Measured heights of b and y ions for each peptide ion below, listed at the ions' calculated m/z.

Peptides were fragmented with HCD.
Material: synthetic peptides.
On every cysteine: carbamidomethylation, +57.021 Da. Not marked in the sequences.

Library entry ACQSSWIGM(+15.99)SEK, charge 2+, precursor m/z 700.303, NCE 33
147.113 120 y1
232.075 809 b2
276.155 60 y2
360.134 150 b3
363.187 250 y3
447.166 60 b4
510.223 90 y4
567.244 999 y5
584.769 20 y10^2
664.784 40 y11^2
680.328 470 y6
720.277 30 b6
866.408 310 y7
953.440 350 y8
1040.472 579 y9
1168.530 260 y10

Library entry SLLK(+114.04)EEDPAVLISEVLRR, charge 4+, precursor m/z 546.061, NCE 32
175.119 80 y1
201.123 340 b2
314.207 50 b3
380.227 60 y6^2
418.263 280 y11^3
436.769 240 y7^2
493.311 559 y8^2
513.759 30 b8^2
542.846 669 y9^2
578.364 330 y10^2
623.346 260 y15^3
626.890 999 y11^2
661.041 370 y16^3
684.404 120 y12^2
685.388 50 b5
748.925 190 y13^2
813.446 450 y14^2
814.430 160 b6
929.457 120 b7
934.515 50 y15^2
1097.547 80 b9

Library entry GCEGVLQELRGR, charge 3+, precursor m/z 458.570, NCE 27
218.059 140 b2
347.102 20 b3
379.717 30 y6^2
436.259 150 y7^2
485.793 60 y8^2
514.304 619 y9^2
578.825 999 y10^2

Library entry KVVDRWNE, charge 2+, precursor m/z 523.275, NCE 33
148.060 20 y1
228.171 40 b2
262.103 20 y2
327.239 20 b3
442.266 20 b4
448.183 10 y3
449.748 20 b7^2
598.367 20 b5
604.284 120 y4
719.311 190 y5
818.379 999 y6
898.489 20 b7
917.448 599 y7

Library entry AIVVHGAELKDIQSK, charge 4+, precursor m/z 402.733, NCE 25
147.113 30 y1
185.128 130 b2
234.145 40 y2
359.708 40 y6^2
362.203 20 y3
409.223 569 y11^3
416.250 200 y7^2
442.245 280 y12^3
475.268 999 y13^3
512.963 200 y14^3
516.290 10 y9^2
544.801 260 y10^2
590.314 180 y5
613.330 749 y11^2
662.865 230 y12^2
712.399 40 y13^2
718.409 40 y6
831.493 10 y7
960.536 10 y8
1088.595 30 y10

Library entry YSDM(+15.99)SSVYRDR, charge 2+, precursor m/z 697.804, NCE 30
175.119 789 y1
251.103 105 b2
290.146 105 y2
366.130 105 b3
441.725 105 y7^2
515.243 999 y8^2
572.756 158 y9^2
616.272 105 y10^2
1220.489 315 b10

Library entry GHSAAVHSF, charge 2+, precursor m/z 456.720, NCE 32
166.086 120 y1
195.088 999 b2
253.118 200 y2
282.120 160 b3
330.664 200 b7^2
353.157 60 b4
374.180 110 b8^2
390.177 400 y3
424.194 170 b5
428.209 70 y8^2
523.262 410 b6
631.320 40 y6
718.352 260 y7

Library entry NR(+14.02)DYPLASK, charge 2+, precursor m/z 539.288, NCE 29
147.113 330 y1
234.145 719 y2
282.132 10 b4^2
285.167 10 b2
305.182 350 y3
330.659 340 b5^2
387.201 100 b6^2
400.194 150 b3
418.266 20 y4
422.719 130 b7^2
466.235 20 b8^2
515.319 100 y5
563.257 460 b4
678.382 110 y6
773.394 649 b6
793.409 60 y7
844.431 999 b7
931.463 410 b8

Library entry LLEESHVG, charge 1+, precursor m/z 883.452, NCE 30
175.108 30 y2
227.175 110 b2
312.167 719 y3
356.218 120 b3
399.199 340 y4
485.261 80 b4
528.241 180 y5
572.293 100 b5
657.284 130 y6
709.352 999 b6
770.368 40 y7
808.420 929 b7